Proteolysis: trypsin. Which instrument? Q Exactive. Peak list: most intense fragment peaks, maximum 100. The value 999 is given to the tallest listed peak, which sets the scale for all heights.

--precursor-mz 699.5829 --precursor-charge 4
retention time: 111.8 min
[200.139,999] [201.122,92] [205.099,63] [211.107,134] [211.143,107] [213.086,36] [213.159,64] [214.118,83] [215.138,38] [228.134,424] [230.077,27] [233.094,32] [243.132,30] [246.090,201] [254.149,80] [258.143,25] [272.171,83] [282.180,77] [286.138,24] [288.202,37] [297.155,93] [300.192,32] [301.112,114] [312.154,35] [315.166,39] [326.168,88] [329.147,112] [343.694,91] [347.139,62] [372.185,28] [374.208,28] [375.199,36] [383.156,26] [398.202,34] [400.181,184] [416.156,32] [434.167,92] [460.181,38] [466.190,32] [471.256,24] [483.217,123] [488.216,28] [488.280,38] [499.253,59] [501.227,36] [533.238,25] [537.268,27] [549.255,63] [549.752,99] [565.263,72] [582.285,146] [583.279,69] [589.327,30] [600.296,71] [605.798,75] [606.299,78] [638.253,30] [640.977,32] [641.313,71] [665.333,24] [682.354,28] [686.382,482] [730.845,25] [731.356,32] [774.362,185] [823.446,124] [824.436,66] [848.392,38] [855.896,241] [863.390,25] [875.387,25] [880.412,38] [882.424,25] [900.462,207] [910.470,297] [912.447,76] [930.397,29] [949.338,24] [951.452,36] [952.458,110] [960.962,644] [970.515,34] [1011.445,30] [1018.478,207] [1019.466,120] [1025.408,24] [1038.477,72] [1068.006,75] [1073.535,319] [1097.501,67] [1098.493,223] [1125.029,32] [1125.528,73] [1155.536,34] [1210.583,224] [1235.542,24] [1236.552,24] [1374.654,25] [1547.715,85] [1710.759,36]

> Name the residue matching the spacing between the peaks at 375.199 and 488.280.
A difference of 113.081 is observed; it matches leucine or isoleucine (L/I), residue mass 113.084.

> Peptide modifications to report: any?
No modification to report.

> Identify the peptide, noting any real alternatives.
NLSTMNVDPLYSSYHYSHPTLAER
Assignment confidence: high

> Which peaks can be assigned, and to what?
200.139 (a2); 201.122 (internal LS); 205.099 (internal TM-CO); 211.107 (b2-NH3); 211.143 (internal PL); 213.086 (internal DP); 214.118 (internal NV); 215.138 (internal TL); 228.134 (b2); 233.094 (internal TM); 246.090 (internal MN); 297.155 (b3-H2O); 312.154 (internal VDP); 315.166 (b3); 326.168 (internal DPL); 329.147 (internal NVD); 343.694 (y6^2); 347.139 (internal TMN); 374.208 (internal PLY); 375.199 (y3); 398.202 (b4-H2O); 434.167 (internal STMN); 460.181 (internal MNVD); 471.256 (y4-NH3); 488.280 (y4); 537.268 (y9^2); 589.327 (y5); 605.798 (y10^2); 606.299 (y10^2 M+1); 640.977 (y16^3); 641.313 (y16^3 M+1); 686.382 (y6); 730.845 (y12^2); 774.362 (y13^2); 823.446 (y7); 855.896 (y14^2); 875.387 (b8); 910.470 (y8); 912.447 (y15^2); 952.458 (y16-NH3^2); 960.962 (y16^2); 1018.478 (y17^2); 1068.006 (y18^2); 1073.535 (y9); 1125.029 (y19^2); 1125.528 (y19^2 M+1); 1210.583 (y10); 1547.715 (y13); 1710.759 (y14)

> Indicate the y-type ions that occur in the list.
y3, y4, y5, y6, y7, y8, y9, y10, y12, y13, y14, y15, y16, y17, y18 and y19.

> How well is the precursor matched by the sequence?
The calculated value is m/z 699.5828, and the resulting error is +0.1 ppm.

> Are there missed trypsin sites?
No missed cleavages.